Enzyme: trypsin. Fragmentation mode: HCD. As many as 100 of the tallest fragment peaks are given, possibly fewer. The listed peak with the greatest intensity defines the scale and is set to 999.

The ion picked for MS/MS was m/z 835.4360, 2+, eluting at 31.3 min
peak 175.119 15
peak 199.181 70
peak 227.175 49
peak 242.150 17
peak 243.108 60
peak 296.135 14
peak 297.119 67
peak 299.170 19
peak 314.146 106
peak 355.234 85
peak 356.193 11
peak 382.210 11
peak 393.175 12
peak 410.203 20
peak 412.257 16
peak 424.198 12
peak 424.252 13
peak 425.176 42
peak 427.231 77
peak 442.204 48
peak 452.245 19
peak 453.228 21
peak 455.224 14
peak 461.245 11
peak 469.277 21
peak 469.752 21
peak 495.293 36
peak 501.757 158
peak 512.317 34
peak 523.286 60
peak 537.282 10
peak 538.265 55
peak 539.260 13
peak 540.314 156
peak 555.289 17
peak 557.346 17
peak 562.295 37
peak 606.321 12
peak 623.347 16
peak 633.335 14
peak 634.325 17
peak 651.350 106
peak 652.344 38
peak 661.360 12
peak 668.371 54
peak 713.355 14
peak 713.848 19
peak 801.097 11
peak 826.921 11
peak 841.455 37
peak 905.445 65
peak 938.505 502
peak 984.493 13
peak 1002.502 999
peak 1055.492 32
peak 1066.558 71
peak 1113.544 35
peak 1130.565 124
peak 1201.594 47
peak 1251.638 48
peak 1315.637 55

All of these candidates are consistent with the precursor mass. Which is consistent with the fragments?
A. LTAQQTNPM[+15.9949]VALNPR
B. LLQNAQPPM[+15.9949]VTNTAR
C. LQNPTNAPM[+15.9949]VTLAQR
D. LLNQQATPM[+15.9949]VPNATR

B (LLQNAQPPM[+15.9949]VTNTAR). Ion types: b and y; matched: 1 for A, 16 for B, 3 for C and 9 for D.

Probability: 0.99
Labelled peaks: y1 (175.119) | y4 (461.245) | y5 (562.295) | y6 (661.360) | y8 (905.445) | y8^2 (453.228) | y9 (1002.502) | y9^2 (501.757) | y10 (1130.565) | y11 (1201.594) | y12 (1315.637) | b2 (227.175) | b3 (355.234) | b4 (469.277) | b5 (540.314) | b6 (668.371) | y8-CH4SO (841.455) | y9-CH4SO (938.505) | y9-H2O (984.493) | y9-CH4SO^2 (469.752) | y10-CH4SO (1066.558) | y10-NH3 (1113.544) | y12-CH4SO (1251.638) | y13-H2O^2 (713.355) | y13-NH3^2 (713.848) | b4-NH3 (452.245) | b5-NH3 (523.286) | b6-NH3 (651.350) | a2 (199.181) | a5 (512.317) | prec-NH3^2 (826.921) | LQ internal (242.150) | QN internal (243.108) | QNA internal (314.146) | LQN internal (356.193) | LQNA internal (427.231) | QNAQ internal (442.204)